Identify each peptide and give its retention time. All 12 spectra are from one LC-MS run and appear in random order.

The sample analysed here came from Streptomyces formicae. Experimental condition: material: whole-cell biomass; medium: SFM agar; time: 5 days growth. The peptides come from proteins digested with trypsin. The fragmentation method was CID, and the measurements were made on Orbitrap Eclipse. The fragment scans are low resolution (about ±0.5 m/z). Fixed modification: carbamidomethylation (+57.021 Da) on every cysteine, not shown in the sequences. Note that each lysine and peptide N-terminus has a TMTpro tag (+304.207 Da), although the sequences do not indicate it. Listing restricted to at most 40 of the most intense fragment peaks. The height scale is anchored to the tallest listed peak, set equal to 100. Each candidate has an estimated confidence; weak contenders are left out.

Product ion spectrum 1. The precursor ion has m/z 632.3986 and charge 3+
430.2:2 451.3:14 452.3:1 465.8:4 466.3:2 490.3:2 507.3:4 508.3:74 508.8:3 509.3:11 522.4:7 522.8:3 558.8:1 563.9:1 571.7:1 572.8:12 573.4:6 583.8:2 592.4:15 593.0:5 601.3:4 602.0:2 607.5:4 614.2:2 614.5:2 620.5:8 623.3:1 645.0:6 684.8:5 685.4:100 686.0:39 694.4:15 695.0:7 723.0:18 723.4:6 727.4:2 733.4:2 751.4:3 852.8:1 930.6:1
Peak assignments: y1+ +K at 451.3; y2+ +G at 508.3; y3+ +V at 607.5; y4+ +S at 694.4; y5+ +G at 751.4; b7+ at 930.6; b7++ at 465.8; b8++ +L at 522.4; b9++ +T at 572.8; b10++ +G at 601.3; b11++ +S at 645.0; b13++ +VG at 723.0; y2-H2O+ at 490.3; b10-H2O++ at 592.4; b12-H2O++ at 685.4; y1+ iso1 at 452.3
Peptide: LGATLVALTGSVGK (confidence 0.99)
Elution time: 98.1 minutes

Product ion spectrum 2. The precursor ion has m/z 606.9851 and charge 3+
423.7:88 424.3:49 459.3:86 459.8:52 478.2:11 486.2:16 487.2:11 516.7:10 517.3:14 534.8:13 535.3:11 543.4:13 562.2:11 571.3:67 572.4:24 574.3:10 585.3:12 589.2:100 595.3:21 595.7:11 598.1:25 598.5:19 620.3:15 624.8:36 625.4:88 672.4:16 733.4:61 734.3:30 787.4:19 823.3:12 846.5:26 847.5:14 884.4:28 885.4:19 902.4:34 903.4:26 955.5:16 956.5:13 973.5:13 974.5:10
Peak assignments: y5+ at 571.3; y6+ +T at 672.4; y7+ +D at 787.4; y8+ +D at 902.4; y9+ +A at 973.5; b3+ +EGE at 620.3; b4+ +I at 733.4; b5+ +L at 846.5; b7++ +AD at 517.3; b8++ +D at 574.3; b9++ +T at 624.8; y8-H2O+ at 884.4; y9-H2O+ at 955.5; y5+ iso1 at 572.4; b4+ iso1 at 734.3; b5+ iso1 at 847.5; y8-H2O+ iso1 at 885.4
Peptide: EGEILADDTPDALR (confidence 0.95)
Elution time: 70.1 minutes

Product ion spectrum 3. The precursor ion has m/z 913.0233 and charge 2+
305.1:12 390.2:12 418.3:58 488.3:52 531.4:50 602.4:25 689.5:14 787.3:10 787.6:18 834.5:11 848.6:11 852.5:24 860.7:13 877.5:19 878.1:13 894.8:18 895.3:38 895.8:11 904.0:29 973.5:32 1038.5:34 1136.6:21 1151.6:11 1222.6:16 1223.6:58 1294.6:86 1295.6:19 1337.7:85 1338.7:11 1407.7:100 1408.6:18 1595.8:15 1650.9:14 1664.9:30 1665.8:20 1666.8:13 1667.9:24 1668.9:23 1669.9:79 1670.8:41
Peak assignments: y4+ at 488.3; y7+ +LAD at 787.6; y9+ +GE at 973.5; y10+ +Y at 1136.6; y11+ +S at 1223.6; y12+ +A at 1294.6; y13+ +I at 1407.7; b1+ +L at 418.3; b2+ +I at 531.4; b3+ +A at 602.4; b4+ +S at 689.5; b5+ +Y at 852.5; b7+ +GE at 1038.5; b8+ +L at 1151.6; b9+ +A at 1222.6; b10+ +D at 1337.7; b13+ +TVI at 1650.9; b5-H2O+ at 834.5; a1+ at 390.2; precursor-H2O++ at 904.0; y12+ iso1 at 1295.6; b10+ iso1 at 1338.7; y13+ iso1 at 1408.6
Peptide: LIASYGELADTVIR (confidence 0.99)
Elution time: 94.4 minutes

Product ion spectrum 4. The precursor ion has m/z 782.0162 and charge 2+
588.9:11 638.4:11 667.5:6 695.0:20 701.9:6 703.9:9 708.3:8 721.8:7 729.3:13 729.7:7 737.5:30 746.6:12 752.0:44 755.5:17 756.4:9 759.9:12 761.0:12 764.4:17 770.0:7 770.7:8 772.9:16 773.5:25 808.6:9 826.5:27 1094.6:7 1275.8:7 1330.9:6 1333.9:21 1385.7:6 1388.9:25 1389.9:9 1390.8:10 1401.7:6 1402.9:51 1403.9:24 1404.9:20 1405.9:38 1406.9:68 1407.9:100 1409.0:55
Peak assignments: y7+ at 755.5; y8+ +A at 826.5; b1+ +K at 737.5; b2+ +A at 808.6; b6++ at 588.9; b7+ +V at 1275.8; b7++ at 638.4; b8+ +L at 1388.9; b8++ at 695.0; precursor-H2O++ at 772.9; y7+ iso1 at 756.4; b8+ iso1 at 1389.9
Peptide: KAPTGLVLR (confidence 0.99)
Elution time: 58.7 minutes

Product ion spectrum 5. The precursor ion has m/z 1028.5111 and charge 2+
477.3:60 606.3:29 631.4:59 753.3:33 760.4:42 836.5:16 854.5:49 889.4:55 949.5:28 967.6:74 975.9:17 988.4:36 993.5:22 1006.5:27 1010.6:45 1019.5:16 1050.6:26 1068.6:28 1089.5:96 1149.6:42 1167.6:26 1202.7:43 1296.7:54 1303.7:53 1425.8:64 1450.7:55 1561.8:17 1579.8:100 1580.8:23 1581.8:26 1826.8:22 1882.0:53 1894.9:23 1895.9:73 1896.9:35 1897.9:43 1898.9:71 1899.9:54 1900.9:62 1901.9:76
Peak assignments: y6+ at 631.4; y7+ +E at 760.4; y8+ +E at 889.4; y9+ +V at 988.4; y10+ +T at 1089.5; y11+ +I at 1202.7; y12+ +T at 1303.7; y13+ +F at 1450.7; y14+ +E at 1579.8; b2+ +GD at 477.3; b3+ +E at 606.3; b4+ +F at 753.3; b5+ +T at 854.5; b6+ +I at 967.6; b7+ +T at 1068.6; b8+ +V at 1167.6; b9+ +E at 1296.7; b10+ +E at 1425.8; b12+ +GV at 1581.8; b15+ +QGD at 1882.0; y14-H2O+ at 1561.8; b5-H2O+ at 836.5; b6-H2O+ at 949.5; b7-H2O+ at 1050.6; b8-H2O+ at 1149.6; precursor-H2O++ at 1019.5; y14+ iso1 at 1580.8
Peptide: GDEFTITVEEGVQGDR (confidence 0.99)
Elution time: 73.8 minutes

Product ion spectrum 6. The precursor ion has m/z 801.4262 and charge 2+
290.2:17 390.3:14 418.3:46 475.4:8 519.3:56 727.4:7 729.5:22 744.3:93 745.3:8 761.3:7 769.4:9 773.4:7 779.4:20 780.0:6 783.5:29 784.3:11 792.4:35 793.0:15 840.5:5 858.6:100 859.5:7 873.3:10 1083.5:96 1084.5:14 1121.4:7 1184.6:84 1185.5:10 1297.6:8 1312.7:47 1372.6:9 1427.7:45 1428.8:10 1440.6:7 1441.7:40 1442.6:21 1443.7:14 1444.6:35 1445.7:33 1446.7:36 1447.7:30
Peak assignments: y2+ +DR at 290.2; y6+ at 744.3; y7+ +E at 873.3; y9+ +PL at 1083.5; y10+ +T at 1184.6; b1+ +L at 418.3; b2+ +T at 519.3; b4+ +PL at 729.5; b5+ +E at 858.6; b9+ at 1312.7; b10+ +D at 1427.7; y6-NH3+ at 727.4; b5-H2O+ at 840.5; a1+ at 390.3; precursor-H2O++ at 792.4; y6+ iso1 at 745.3; b5+ iso1 at 859.5; y9+ iso1 at 1084.5; y10+ iso1 at 1185.5; b10+ iso1 at 1428.8
Peptide: LTPLEPNQDDR (confidence 0.99)
Elution time: 60.6 minutes

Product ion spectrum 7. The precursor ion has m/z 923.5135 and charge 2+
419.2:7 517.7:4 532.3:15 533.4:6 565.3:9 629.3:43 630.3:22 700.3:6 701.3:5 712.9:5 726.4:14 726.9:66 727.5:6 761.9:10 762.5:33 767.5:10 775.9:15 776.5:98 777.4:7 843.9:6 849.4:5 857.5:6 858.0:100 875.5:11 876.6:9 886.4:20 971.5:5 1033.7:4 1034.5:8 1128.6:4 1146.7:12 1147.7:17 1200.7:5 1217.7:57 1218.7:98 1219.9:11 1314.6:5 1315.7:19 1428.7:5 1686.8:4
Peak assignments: y7+ at 700.3; y10+ +GTL at 971.5; b1+ +N at 419.2; b4+ +LPF at 776.5; b5+ +V at 875.5; b7+ +GT at 1033.7; b8+ +L at 1146.7; b11++ +APH at 726.4; b12++ +V at 775.9; b14++ +YG at 886.4; b5-H2O+ at 857.5; b8-H2O+ at 1128.6; b9-NH3+ at 1200.7; y5+ or b2+ at 532.3; b3+ or y6+ at 629.3; y12+ or b9+ at 1217.7; b4+ iso1 at 777.4
Peptide: NLPFVGTLAPHVYGG (confidence 0.99)
Elution time: 91.0 minutes

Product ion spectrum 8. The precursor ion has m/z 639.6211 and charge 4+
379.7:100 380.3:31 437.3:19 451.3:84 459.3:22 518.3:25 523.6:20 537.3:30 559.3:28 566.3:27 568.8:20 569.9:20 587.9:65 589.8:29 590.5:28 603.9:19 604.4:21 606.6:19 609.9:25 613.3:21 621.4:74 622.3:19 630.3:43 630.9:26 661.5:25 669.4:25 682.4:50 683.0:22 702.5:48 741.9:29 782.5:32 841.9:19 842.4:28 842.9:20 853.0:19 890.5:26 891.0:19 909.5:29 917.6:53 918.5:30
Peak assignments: y1+ +K at 451.3; y3+ +PL at 661.5; y4++ +P at 379.7; y5++ +D at 437.3; y7++ +VT at 537.3; y8++ +T at 587.9; y9++ +Y at 669.4; b6+ at 917.6; b9++ +EAT at 609.9; b11++ +YT at 741.9; b13++ +VT at 841.9; b10-H2O++ at 682.4; b12-H2O++ at 782.5; b6+ iso1 at 918.5
Peptide: AMVVVLEATYTVTDPPLK (confidence 0.99)
Elution time: 106.9 minutes

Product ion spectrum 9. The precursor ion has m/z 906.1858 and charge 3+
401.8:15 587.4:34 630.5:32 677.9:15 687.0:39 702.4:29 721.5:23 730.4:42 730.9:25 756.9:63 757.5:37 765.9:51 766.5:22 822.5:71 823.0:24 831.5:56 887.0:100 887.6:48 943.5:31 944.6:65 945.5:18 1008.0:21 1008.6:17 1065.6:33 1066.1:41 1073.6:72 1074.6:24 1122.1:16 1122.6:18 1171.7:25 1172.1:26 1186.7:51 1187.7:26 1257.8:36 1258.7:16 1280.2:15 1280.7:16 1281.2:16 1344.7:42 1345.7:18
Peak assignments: y5+ at 587.4; y6+ +D at 702.4; y7+ +E at 831.5; y8+ +I at 944.6; y9+ +E at 1073.6; y10+ +L at 1186.7; y11+ +A at 1257.8; y12+ +S at 1344.7; b4++ at 401.8; b9++ at 630.5; b10++ +L at 687.0; b11++ +S at 730.4; b12++ +A at 765.9; b13++ +L at 822.5; b14++ +E at 887.0; b15++ +I at 943.5; b16++ +E at 1008.0; b17++ +D at 1065.6; b18++ +L at 1122.1; b19++ +V at 1172.1; b11-H2O++ at 721.5; b12-H2O++ at 756.9; y8+ iso1 at 945.5; y9+ iso1 at 1074.6; y10+ iso1 at 1187.7; y11+ iso1 at 1258.7; y12+ iso1 at 1345.7
Peptide: LRLDEVAGTLSALEIEDLVTVR (confidence 0.99)
Elution time: 106.9 minutes

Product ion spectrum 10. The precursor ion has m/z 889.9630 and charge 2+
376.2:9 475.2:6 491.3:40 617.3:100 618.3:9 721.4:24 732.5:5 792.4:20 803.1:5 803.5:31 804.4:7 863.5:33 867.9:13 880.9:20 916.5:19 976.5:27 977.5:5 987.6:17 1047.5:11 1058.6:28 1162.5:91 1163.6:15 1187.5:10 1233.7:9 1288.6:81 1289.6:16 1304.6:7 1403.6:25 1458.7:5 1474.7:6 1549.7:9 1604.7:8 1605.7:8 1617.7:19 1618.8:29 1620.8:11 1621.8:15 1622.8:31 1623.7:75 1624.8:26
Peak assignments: y4+ at 475.2; y6+ +AA at 617.3; y7+ +D at 732.5; y8+ +A at 803.5; y9+ +I at 916.5; y10+ +A at 987.6; y11+ +A at 1058.6; y12+ +E at 1187.5; y13+ +T at 1288.6; y14+ +D at 1403.6; b1+ +A at 376.2; b2+ +D at 491.3; b4+ +TE at 721.4; b5+ +A at 792.4; b6+ +A at 863.5; b7+ +I at 976.5; b8+ +A at 1047.5; b9+ +D at 1162.5; b10+ +A at 1233.7; b11+ +A at 1304.6; b14+ +TAQ at 1604.7; b13-H2O+ at 1458.7; precursor-H2O++ at 880.9; y6+ iso1 at 618.3; y8+ iso1 at 804.4; b7+ iso1 at 977.5; b9+ iso1 at 1163.6; y13+ iso1 at 1289.6; b14+ iso1 at 1605.7
Peptide: ADTEAAIADAATAQR (confidence 0.99)
Elution time: 58.0 minutes

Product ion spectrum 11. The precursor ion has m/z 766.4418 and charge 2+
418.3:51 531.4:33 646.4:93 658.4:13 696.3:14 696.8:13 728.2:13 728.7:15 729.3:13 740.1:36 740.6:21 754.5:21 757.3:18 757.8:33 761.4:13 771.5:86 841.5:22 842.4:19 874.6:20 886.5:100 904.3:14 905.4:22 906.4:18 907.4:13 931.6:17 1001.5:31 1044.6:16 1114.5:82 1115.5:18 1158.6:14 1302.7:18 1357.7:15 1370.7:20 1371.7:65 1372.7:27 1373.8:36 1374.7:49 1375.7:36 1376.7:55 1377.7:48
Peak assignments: y6+ at 658.4; y7+ +L at 771.5; y8+ +D at 886.5; y9+ +D at 1001.5; y10+ +I at 1114.5; b1+ +L at 418.3; b2+ +I at 531.4; b3+ +D at 646.4; b4+ +D at 761.4; b5+ +L at 874.6; b6+ +G at 931.6; b7+ +L at 1044.6; b8+ +N at 1158.6; b10+ +QA at 1357.7; y7-NH3+ at 754.5; precursor-H2O++ at 757.8; y10+ iso1 at 1115.5
Peptide: LIDDLGLNQAR (confidence 0.99)
Elution time: 80.2 minutes

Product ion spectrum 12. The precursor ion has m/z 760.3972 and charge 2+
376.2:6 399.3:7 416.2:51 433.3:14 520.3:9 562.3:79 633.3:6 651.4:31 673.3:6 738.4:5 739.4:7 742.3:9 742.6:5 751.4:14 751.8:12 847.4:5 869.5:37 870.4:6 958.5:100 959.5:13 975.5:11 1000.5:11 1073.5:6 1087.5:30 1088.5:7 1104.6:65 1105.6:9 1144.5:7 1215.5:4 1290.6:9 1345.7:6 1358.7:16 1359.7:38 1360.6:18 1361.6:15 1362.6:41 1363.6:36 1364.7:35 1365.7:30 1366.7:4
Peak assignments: y4+ at 416.2; y6+ +QE at 673.3; y8+ +PV at 869.5; y9+ +M at 1000.5; y10+ +S at 1087.5; b1+ +Q at 433.3; b2+ +S at 520.3; b3+ +M at 651.4; b5+ +PV at 847.4; b6+ +Q at 975.5; b7+ +E at 1104.6; b10+ +PGS at 1345.7; y4-NH3+ at 399.3; b3-H2O+ at 633.3; b6-NH3+ at 958.5; precursor-H2O++ at 751.4; y8+ iso1 at 870.4; b6-NH3+ iso1 at 959.5; y10+ iso1 at 1088.5; b7+ iso1 at 1105.6
Peptide: QSMPVQEPGSR (confidence 0.99)
Elution time: 44.8 minutes